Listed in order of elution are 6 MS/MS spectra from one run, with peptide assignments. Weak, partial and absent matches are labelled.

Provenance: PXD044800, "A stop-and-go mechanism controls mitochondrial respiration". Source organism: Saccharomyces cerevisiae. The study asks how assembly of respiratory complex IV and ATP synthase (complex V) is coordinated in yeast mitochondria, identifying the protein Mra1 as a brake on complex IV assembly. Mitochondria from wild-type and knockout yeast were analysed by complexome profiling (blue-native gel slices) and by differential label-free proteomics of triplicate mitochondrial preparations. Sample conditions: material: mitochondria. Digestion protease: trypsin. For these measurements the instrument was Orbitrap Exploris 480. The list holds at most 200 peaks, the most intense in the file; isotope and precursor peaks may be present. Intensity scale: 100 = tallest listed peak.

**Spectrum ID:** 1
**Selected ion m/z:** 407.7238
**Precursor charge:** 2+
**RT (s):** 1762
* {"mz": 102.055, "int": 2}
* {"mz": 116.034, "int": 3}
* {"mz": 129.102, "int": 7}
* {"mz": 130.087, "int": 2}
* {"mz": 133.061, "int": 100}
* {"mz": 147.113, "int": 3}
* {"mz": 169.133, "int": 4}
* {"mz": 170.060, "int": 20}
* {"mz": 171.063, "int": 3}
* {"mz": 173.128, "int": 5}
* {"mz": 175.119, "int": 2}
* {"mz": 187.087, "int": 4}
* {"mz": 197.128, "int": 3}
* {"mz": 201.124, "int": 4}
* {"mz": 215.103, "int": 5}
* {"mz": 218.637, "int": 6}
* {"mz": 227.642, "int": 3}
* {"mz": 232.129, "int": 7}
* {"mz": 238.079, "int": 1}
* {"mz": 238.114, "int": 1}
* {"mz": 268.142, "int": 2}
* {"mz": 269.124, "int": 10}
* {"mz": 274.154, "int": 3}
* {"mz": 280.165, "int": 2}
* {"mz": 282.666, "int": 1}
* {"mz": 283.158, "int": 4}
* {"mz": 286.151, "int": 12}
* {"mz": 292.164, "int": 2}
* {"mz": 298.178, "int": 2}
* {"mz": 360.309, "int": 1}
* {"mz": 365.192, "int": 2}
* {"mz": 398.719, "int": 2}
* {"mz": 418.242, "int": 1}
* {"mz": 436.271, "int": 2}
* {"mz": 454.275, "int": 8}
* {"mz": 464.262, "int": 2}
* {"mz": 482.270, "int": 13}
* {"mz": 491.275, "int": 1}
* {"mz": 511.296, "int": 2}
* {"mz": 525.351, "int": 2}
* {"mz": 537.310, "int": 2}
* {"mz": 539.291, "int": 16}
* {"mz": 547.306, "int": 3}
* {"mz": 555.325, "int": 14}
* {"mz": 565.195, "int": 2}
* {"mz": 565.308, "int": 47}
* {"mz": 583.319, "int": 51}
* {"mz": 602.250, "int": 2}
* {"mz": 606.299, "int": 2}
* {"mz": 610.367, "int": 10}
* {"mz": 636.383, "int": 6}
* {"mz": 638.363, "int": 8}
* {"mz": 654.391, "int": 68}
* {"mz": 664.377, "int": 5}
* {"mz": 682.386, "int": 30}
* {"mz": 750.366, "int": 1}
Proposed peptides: {"ERPVTVN": "95%"}
PTMs: none
Elemental formula: C34H59N11O12
Monoisotopic mass: 813.4345 Da
Mass error: -1.7 ppm
Matched intensity: 78%
Neutral mass: 813.433 Da
Peptide ends: one end was not made by the enzyme
Stretches of unproven order: E1-R2, P3-V4
Labelled peaks:
102.055,a_1
116.034,y_1-NH3
133.061,y_1
169.133,int PV-CO
173.128,int VT-CO
197.128,int PV
201.124,int VT
215.103,y_2-NH3
232.129,y_2
268.142,b_2-H2O
269.124,b_2-NH3
280.165,int PVT-H2O
283.158,b_5-H2O^2
286.151,b_2
292.164,b_5^2
298.178,int PVT
365.192,b_3-H2O
398.719,parent-H2O^2
454.275,a_4
464.262,b_4-H2O
482.270,b_4
555.325,a_5
565.308,b_5-H2O
583.319,b_5
654.391,a_6
664.377,b_6-H2O
682.386,b_6

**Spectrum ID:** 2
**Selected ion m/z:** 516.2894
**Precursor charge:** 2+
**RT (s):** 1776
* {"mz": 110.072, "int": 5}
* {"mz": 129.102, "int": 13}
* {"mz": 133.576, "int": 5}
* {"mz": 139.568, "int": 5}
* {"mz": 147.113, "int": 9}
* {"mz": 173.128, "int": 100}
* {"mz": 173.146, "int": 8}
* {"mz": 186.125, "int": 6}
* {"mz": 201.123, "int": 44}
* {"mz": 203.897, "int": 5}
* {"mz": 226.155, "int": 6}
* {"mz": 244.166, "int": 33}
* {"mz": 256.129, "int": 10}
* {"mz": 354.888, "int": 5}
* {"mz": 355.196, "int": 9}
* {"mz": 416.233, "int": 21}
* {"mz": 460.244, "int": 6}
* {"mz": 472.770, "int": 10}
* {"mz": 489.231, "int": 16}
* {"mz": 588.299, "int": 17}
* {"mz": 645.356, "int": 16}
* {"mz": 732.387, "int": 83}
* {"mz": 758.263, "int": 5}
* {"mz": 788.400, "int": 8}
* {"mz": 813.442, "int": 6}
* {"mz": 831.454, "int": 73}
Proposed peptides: {"SLVSK(cam)SEPK": "75%"}
Neutral mass: 1030.564 Da
Labelled peaks:
129.102,y_1-H2O
147.113,y_1
173.128,a_2
201.123,b_2
226.155,y_2-H2O
244.166,y_2
355.196,y_3-H2O
416.233,y_7^2
460.244,y_4
472.770,y_8^2
489.231,int SK(cam)SE
645.356,y_5
732.387,y_6
788.400,b_7
813.442,y_7-H2O
831.454,y_7

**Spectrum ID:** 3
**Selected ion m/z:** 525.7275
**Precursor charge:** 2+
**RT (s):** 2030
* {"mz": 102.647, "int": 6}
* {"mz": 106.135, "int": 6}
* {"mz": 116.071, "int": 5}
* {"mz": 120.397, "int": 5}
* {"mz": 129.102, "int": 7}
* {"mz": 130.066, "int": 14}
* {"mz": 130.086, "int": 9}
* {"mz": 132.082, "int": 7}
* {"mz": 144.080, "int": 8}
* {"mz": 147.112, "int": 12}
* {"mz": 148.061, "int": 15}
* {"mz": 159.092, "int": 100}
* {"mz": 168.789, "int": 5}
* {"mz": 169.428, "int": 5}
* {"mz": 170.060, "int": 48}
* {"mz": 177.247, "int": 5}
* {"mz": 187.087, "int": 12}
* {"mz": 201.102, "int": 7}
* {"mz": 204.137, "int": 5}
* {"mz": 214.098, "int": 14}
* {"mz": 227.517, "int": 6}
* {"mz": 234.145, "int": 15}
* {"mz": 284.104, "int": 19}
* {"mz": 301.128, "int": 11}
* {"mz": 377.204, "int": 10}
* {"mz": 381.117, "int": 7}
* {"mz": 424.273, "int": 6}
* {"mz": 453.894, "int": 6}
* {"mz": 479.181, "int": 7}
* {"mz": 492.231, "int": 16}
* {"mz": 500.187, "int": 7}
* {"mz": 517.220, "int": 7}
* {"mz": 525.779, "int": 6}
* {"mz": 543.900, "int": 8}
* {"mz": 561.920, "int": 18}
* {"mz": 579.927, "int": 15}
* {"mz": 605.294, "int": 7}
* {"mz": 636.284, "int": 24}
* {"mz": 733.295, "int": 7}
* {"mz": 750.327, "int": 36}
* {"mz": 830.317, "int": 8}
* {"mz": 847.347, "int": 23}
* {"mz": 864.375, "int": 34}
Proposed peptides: {"WNNGSDE(me)SK": "85%"}
PTMs: methylation on E7
Elemental formula: C43H63N13O18
Monoisotopic mass: 1049.4414 Da
Mass error: -0.9 ppm
Matched intensity: 55%
Neutral mass: 1049.440 Da
Stretches of unproven order: G4-S5
Labelled peaks:
129.102,y_1-H2O
130.086,y_1-NH3
147.112,y_1
159.092,imm(W)
234.145,y_2
284.104,b_2-NH3
301.128,b_2
377.204,y_3
492.231,y_4
517.220,parent-NH3^2
636.284,y_6
733.295,y_7-NH3
750.327,y_7
847.347,y_8-NH3
864.375,y_8

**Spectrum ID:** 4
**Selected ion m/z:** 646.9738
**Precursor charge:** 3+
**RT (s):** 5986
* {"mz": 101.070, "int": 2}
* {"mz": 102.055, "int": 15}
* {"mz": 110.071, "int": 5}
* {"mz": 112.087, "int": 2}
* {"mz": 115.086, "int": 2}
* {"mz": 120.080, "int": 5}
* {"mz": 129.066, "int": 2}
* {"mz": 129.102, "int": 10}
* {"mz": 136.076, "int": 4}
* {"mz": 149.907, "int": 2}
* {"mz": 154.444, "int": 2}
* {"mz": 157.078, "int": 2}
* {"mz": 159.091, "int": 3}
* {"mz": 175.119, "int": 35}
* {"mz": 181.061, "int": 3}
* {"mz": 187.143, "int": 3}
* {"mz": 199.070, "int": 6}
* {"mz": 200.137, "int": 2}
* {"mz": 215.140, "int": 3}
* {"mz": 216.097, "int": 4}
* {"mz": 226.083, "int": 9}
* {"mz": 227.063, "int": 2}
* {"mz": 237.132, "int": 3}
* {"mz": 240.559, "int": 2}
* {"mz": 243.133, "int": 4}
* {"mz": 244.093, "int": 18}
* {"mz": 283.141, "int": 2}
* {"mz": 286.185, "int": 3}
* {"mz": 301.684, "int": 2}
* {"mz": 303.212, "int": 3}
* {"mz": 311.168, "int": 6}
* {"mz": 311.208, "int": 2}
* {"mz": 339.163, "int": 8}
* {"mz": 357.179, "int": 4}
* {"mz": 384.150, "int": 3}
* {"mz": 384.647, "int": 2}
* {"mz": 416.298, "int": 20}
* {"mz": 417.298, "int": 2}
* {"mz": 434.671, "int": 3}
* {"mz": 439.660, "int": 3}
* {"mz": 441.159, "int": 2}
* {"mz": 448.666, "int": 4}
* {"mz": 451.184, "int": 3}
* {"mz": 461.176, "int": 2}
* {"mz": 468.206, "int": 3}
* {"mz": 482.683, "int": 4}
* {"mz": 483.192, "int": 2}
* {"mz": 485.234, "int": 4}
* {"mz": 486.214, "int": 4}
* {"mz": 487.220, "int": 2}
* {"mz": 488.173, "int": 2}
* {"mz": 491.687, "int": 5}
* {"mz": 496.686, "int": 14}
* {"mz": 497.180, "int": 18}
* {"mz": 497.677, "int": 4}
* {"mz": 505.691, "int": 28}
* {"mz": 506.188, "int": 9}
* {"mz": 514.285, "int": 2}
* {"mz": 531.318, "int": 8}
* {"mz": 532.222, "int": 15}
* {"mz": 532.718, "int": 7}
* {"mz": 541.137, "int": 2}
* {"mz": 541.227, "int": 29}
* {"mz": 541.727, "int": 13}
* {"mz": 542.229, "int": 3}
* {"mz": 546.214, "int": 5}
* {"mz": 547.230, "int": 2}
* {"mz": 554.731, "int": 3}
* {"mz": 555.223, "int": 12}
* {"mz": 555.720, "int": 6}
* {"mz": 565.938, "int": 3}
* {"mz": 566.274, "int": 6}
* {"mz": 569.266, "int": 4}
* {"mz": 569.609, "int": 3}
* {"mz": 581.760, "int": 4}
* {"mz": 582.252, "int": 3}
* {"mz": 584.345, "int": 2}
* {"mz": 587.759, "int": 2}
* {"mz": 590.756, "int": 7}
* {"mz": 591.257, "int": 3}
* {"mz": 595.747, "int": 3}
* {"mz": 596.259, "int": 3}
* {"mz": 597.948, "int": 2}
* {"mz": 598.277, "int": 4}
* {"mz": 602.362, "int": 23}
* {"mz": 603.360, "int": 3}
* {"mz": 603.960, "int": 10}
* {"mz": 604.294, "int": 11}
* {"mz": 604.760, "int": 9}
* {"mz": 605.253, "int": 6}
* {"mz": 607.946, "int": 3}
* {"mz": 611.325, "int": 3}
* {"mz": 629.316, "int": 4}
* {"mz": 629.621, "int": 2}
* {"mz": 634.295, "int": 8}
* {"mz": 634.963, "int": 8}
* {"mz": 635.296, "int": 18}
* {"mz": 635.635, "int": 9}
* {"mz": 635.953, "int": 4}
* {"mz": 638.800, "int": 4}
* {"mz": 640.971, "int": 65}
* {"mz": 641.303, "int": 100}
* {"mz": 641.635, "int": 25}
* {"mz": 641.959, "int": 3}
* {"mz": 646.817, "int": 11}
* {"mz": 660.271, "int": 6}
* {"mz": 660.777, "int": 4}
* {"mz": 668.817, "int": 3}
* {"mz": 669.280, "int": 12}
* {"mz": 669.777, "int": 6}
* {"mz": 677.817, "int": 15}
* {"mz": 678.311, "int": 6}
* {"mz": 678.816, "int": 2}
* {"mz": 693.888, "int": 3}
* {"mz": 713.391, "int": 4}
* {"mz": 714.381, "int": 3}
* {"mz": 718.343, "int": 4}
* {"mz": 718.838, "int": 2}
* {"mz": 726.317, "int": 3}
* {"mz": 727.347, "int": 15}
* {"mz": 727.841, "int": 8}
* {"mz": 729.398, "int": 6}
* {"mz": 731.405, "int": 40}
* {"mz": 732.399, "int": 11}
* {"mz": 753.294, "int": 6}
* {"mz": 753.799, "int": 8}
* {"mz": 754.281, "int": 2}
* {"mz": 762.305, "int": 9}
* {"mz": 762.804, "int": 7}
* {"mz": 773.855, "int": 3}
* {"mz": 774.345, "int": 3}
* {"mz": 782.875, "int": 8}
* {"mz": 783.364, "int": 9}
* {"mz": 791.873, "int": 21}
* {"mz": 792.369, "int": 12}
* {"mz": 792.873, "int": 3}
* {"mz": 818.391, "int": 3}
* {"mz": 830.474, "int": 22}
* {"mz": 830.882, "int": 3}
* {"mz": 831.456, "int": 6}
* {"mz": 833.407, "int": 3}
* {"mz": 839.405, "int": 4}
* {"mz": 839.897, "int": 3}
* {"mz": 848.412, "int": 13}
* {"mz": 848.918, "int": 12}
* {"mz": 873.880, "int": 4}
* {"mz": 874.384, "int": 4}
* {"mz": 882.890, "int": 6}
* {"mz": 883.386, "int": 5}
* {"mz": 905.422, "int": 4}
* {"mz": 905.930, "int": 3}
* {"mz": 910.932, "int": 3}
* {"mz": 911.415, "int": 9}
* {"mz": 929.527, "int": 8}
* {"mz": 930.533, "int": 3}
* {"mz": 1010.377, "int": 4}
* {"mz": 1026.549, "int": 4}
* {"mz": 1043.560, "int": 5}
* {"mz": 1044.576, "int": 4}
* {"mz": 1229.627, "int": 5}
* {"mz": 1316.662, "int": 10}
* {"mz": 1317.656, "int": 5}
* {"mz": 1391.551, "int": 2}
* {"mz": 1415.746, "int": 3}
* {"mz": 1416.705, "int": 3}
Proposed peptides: {"ENLEVSGENVVEADLKR with a calcium ion in place of two protons (+37.947 Da) (unlocalised)": "90%"}
Neutral mass: 1937.900 Da
Labelled peaks:
102.055,a_1
112.087,imm(R-NH3)
175.119,y_1
200.137,y_3-NH3^2
215.140,int LE-CO
216.097,a_2
226.083,b_2-H2O
227.063,b_2-NH3
243.133,int LE
244.093,b_2
286.185,y_2-NH3
301.684,y_5^2
303.212,y_2
339.163,b_3-H2O
357.179,b_3
416.298,y_3
417.298,y_3 iso1
468.206,b_4-H2O
486.214,b_4
487.220,b_4 iso1
531.318,y_4
584.345,y_5-H2O
602.362,y_5
603.360,y_5 iso1
603.960,y_16^3
604.294,y_16^3 iso1
634.295,y_11^2
640.971,parent-H2O^3
641.303,parent-NH3^3
641.635,parent-NH3^3 iso1
668.817,y_12-H2O^2
677.817,y_12^2
713.391,y_6-H2O
714.381,y_6-NH3
718.343,y_13-H2O^2
727.347,y_13^2
731.405,y_6
782.875,y_14-H2O^2
783.364,y_14-NH3^2
791.873,y_14^2
792.369,y_14^2 iso1
792.873,y_14^2 iso2
830.474,y_7
839.405,y_15-H2O^2
839.897,y_15-NH3^2
848.412,y_15^2
848.918,y_15^2 iso1
873.880,b_16-H2O^2
874.384,b_16-H2O^2 iso1
882.890,b_16^2
883.386,b_16^2 iso1
905.422,y_16^2
905.930,y_16^2 iso1
929.527,y_8
930.533,y_8 iso1
1010.377,b_9
1026.549,y_9-NH3
1391.551,b_13-NH3

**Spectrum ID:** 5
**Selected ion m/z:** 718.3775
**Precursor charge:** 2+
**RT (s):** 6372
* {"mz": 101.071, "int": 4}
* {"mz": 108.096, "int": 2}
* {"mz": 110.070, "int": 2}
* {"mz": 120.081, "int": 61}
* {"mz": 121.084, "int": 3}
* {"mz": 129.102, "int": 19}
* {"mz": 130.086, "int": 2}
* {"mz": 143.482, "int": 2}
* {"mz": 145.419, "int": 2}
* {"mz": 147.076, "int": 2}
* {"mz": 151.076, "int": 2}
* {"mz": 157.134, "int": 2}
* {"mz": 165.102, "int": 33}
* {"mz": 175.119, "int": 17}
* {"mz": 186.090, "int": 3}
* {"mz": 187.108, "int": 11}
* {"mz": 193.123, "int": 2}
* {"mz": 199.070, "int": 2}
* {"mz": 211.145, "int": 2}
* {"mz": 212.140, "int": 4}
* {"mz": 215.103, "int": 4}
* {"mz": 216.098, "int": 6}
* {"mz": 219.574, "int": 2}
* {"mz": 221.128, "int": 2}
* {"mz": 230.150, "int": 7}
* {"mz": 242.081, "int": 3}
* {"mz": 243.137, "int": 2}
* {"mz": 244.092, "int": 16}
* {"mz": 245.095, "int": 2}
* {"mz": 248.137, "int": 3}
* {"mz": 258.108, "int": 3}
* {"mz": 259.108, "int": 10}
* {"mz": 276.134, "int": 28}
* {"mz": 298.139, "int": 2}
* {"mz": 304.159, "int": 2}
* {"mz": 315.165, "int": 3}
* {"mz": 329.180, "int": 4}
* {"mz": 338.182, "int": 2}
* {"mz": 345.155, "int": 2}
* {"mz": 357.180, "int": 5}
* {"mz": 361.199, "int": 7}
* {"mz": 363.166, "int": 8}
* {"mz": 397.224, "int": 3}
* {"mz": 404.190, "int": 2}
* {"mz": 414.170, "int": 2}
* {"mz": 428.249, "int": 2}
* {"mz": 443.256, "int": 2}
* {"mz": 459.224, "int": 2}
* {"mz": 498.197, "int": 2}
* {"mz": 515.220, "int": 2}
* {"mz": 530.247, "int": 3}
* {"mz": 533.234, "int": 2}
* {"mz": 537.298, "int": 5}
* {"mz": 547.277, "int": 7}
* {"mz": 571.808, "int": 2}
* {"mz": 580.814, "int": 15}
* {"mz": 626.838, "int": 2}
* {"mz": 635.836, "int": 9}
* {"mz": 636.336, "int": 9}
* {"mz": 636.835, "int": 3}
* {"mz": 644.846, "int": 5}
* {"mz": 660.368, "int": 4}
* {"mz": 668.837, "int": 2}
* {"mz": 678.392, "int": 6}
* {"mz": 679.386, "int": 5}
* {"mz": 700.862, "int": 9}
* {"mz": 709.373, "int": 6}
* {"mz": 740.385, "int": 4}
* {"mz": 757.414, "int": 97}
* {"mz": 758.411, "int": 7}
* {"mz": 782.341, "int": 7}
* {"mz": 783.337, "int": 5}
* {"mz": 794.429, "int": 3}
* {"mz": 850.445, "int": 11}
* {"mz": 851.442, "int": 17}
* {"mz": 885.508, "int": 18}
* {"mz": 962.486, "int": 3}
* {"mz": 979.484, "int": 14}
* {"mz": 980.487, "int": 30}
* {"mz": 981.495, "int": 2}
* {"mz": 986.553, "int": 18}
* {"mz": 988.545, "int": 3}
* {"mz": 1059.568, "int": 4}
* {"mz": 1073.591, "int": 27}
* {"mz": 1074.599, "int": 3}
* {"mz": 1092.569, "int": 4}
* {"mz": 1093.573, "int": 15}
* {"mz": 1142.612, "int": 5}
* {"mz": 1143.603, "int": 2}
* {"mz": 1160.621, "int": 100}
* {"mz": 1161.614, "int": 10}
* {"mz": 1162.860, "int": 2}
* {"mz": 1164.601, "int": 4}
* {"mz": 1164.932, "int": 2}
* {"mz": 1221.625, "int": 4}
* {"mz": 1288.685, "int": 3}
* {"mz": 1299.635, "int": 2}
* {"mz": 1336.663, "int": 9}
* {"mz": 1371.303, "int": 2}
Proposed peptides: {"FQSSTKPLWWR": "99%"}
PTMs: none
Elemental formula: C69H98N18O16
Monoisotopic mass: 1434.7408 Da
Mass error: -0.3 ppm
Matched intensity: 61%
Neutral mass: 1434.740 Da
Peptide ends: one end was not made by the enzyme
Stretches of unproven order: none
Labelled peaks:
101.071,imm(Q)
120.081,imm(F)
121.084,imm(F) iso1
175.119,y_1
211.145,int PL
212.140,int TK-H2O
216.098,int QS
230.150,int TK
248.137,a_2
259.108,b_2-NH3
276.134,b_2
345.155,b_3-H2O
361.199,y_2
363.166,b_3
397.224,int PLW
443.256,y_6^2
530.247,y_3-NH3
533.234,b_5-H2O
537.298,y_8^2
547.277,y_3
571.808,y_9-H2O^2
580.814,y_9^2
635.836,y_10-H2O^2
636.336,y_10-NH3^2
636.835,y_10-NH3^2 iso1
644.846,y_10^2
660.368,y_4
709.373,parent-H2O^2
740.385,y_5-NH3
757.414,y_5
758.411,y_5 iso1
885.508,y_6
986.553,y_7
1073.591,y_8
1074.599,y_8 iso1
1142.612,y_9-H2O
1160.621,y_9
1288.685,y_10

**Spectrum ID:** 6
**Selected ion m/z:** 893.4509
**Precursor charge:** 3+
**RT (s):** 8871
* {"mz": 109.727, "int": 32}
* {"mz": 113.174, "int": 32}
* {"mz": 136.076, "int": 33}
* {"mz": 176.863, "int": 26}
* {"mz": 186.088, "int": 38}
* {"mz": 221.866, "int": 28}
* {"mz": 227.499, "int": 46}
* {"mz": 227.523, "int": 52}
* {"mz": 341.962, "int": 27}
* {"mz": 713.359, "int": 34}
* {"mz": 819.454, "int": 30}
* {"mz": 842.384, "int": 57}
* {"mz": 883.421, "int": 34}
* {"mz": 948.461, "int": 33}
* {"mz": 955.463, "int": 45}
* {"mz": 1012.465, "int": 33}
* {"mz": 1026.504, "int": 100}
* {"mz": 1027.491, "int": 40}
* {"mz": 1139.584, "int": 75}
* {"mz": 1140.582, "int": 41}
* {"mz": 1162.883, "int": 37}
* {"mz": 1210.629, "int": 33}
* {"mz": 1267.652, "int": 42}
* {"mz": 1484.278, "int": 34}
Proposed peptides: unknown
Neutral mass: 2677.331 Da